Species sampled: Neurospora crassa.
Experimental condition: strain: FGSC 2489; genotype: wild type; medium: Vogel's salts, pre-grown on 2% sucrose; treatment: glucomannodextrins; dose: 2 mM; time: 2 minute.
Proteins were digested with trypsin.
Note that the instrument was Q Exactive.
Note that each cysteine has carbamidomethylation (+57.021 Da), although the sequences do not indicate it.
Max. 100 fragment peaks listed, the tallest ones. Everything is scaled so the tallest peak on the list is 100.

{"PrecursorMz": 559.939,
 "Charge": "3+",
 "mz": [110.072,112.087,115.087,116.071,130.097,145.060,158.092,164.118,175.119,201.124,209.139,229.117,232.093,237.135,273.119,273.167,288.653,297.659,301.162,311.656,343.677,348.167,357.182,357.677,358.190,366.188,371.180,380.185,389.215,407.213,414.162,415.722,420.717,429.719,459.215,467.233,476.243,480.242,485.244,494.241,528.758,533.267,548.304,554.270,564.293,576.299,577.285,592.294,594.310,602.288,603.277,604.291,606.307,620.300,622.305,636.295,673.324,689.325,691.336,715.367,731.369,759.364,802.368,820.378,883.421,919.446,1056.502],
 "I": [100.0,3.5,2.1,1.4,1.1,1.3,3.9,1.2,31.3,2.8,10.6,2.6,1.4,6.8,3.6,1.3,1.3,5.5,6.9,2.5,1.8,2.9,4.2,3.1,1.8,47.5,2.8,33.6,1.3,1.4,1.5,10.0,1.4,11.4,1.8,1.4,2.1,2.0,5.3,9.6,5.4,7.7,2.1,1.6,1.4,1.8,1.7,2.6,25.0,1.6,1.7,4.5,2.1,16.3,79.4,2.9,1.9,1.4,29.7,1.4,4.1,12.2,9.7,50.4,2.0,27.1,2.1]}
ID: GSRPSHHVEASGSVDR (prob. 99%)
Modified residues: none; Theoretical neutral mass: 1676.7979 Da; Explained intensity: 83%; Source protein: 40S ribosomal protein S19 (NCU07826, Q7SBD8); Residues: 87-102; Protein's organism: Neurospora crassa; Neutral mass: 1676.795 Da
Interpreted peaks:
mz,ion
110.07,imm. H
112.09,imm. R-NH3
145.06,b2
158.09,y1-NH3
175.12,y1
201.12,internal-VE-CO
209.14,internal-HV-CO
229.12,internal-VE
232.09,internal-SGS
237.14,internal-HV
273.12,y2-NH3
273.17,a3
301.16,b3
311.66,b6++
371.18,b7-H2O++
380.19,b7++
389.22,y3
420.72,b8-H2O++
429.72,b8++
459.22,y4-NH3
467.23,b5-H2O
476.24,y4
485.24,b5
494.24,b9++
528.76,y10++
533.27,y5
594.31,a6
602.29,y6-H2O
603.28,y6-NH3
604.29,b6-H2O
620.30,y6
622.31,b6
636.30,b13-H2O++
673.32,y7-H2O
689.33,y13++
691.34,y7
731.37,a7
759.36,b7
802.37,y8-H2O
820.38,y8
919.45,y9
1056.50,y10